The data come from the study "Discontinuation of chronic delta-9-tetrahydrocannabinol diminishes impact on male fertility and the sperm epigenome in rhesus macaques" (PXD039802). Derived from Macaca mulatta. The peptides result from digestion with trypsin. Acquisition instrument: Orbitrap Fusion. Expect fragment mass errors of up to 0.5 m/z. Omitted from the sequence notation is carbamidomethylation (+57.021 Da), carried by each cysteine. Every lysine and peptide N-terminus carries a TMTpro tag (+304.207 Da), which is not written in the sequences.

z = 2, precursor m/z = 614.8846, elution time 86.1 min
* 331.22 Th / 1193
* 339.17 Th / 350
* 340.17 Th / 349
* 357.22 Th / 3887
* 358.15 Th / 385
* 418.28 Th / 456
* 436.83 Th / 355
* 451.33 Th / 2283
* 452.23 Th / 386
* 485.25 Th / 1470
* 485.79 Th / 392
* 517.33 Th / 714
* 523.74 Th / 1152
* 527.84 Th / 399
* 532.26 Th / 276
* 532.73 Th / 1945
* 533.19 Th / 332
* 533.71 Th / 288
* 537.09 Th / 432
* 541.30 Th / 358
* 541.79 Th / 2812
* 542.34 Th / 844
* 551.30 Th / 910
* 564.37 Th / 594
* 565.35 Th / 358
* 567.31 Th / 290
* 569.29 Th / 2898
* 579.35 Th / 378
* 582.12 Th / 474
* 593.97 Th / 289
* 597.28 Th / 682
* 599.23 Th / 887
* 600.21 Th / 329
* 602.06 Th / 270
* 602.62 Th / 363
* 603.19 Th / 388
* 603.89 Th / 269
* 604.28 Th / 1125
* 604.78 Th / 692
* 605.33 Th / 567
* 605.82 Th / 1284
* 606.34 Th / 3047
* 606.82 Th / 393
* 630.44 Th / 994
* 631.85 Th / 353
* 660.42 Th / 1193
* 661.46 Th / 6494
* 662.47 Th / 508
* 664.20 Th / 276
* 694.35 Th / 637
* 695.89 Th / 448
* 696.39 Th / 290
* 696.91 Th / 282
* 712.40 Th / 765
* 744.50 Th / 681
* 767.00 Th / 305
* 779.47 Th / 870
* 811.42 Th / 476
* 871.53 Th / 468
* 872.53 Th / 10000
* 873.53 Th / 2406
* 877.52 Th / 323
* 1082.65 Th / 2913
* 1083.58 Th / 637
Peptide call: LVLNQPLQ [99%]
Modified residues: only the fixed ones
Molecular formula: C50[13C]7H98N12[15N]2O15
Matched intensity: 45%
Cleavages seen: 6 of 7
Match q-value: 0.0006
Observed mass: 1227.755 Da
Termini: one end was not made by the enzyme
Order taken from the database: P6-L7
Peaks accounted for: 357.22 [y3], 485.25 [y4], 599.23 [y5], 712.40 [y6], 811.42 [y7], 418.28 [b1], 517.33 [b2], 630.44 [b3], 744.50 [b4], 872.53 [b5], 1082.65 [b7], 339.17 [y3-18], 694.35 [y6-18], 606.34 [parent-18^2], 358.15 [y3+i], 600.21 [y5+i], 873.53 [b5+i], 1083.58 [b7+i]